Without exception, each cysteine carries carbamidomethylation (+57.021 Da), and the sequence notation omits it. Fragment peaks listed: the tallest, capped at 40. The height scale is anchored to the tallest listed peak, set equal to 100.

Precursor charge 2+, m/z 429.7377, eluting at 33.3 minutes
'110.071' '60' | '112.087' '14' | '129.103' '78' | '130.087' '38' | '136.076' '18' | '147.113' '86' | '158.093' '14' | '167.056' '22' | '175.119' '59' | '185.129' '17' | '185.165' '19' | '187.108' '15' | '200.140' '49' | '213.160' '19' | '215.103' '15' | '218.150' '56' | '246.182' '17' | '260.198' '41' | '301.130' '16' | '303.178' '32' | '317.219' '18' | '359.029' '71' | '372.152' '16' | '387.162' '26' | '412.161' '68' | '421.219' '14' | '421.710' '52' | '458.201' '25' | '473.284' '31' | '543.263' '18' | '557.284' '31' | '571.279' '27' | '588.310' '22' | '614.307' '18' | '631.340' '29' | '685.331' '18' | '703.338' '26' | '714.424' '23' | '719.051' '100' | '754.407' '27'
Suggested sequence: NLNQEIK
Posterior probability: 60%
Also possible: something unlisted, probability 40%
Observed mass: 857.461 Da
Assignments: y1 147.113, y2 260.198, y5 631.340, y1-H2O 129.103, y1-NH3 130.087, y5-NH3 614.307, a2 200.140, parent-NH3++ 421.219, NQE internal 372.152

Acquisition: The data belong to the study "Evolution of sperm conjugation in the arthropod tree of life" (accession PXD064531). The sample: organism: Cuerna striata; material: spermatostyles (pooled from several males); extract: SDS-PAGE gel slice, in-gel tryptic digest; fraction: gel slice 2. Digestion was done with trypsin. Recorded on Orbitrap Fusion Lumos.